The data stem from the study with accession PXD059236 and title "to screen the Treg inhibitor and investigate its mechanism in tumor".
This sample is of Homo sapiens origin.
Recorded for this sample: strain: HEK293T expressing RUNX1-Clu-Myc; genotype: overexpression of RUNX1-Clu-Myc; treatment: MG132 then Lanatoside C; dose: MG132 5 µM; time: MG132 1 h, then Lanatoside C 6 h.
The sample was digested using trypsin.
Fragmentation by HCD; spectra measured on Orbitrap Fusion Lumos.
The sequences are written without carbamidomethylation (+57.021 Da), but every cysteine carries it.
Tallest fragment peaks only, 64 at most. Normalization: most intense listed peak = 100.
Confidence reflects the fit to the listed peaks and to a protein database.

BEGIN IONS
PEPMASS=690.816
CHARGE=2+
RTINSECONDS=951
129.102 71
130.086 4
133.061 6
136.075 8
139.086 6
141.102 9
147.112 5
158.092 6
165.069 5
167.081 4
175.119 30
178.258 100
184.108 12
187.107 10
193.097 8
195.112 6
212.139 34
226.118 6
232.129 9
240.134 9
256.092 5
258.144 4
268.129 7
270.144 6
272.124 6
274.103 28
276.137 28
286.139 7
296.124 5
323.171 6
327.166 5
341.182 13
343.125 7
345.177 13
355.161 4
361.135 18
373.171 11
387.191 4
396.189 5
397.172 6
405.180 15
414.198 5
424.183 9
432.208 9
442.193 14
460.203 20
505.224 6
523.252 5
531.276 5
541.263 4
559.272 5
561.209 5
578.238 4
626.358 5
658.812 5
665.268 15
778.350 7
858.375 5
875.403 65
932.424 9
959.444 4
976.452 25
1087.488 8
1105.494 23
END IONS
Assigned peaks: {"y_1": 175.119, "y_4": 578.238, "y_5": 665.268, "y_6": 778.350, "y_7": 875.403, "y_8": 976.452, "y_9": 1105.494, "b_2": 276.137, "b_3": 405.180, "y_1-NH3": 158.092, "y_4-NH3": 561.209, "y_7-NH3": 858.375, "y_9-H2O": 1087.488, "b_2-CH4SO": 212.139, "b_3-CH4SO": 341.182, "parent-CH4SO++": 658.812}
Best match: M(ox)KETPLSNCER - near certain, 99%
Modifications: oxidation on M1
Chemical formula: C54H93N17O21S2
Protein's organism: Homo sapiens
Precursor neutral mass: 1379.617 Da